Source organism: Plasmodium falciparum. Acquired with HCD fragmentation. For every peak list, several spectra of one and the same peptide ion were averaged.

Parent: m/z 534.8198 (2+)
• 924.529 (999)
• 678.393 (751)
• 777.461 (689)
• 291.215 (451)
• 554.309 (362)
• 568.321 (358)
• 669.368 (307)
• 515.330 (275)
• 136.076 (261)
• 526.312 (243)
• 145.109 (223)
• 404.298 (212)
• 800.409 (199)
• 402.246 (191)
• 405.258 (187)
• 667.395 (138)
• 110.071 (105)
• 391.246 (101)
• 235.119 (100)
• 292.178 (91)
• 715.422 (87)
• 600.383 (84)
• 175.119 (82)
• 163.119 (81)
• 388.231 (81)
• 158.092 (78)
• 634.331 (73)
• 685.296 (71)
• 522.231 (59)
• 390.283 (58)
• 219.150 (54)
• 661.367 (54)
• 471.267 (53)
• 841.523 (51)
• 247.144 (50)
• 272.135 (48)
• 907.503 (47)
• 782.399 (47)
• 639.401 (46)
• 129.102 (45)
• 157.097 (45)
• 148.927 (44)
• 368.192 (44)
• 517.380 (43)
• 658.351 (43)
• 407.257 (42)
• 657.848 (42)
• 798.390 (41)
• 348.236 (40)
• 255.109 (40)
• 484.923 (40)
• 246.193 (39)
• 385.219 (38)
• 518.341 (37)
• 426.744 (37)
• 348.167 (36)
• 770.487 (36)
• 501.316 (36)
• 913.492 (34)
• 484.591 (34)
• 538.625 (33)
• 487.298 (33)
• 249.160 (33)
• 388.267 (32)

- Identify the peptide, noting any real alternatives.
    (itraq4)-FVYILNR (0.98)

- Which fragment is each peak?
  immonium Y	136.076
cleaved tag	145.109
y1-17	158.092
y1	175.119
y2-17	272.135
b1	292.178
y3-17	385.219
b2	391.246
y3	402.246
y4	515.330
precursor-17^2	526.312
b3	554.309
a4	639.401
y5-17	661.367
b4	667.395
y5	678.393
y6	777.461

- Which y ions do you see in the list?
  y1, y3, y4, y5 and y6.

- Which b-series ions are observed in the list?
  b1, b2, b3 and b4.

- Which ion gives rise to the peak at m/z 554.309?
  m/z 554.309 is due to b3, that is, the first 3 residues (FVY), charge 1+.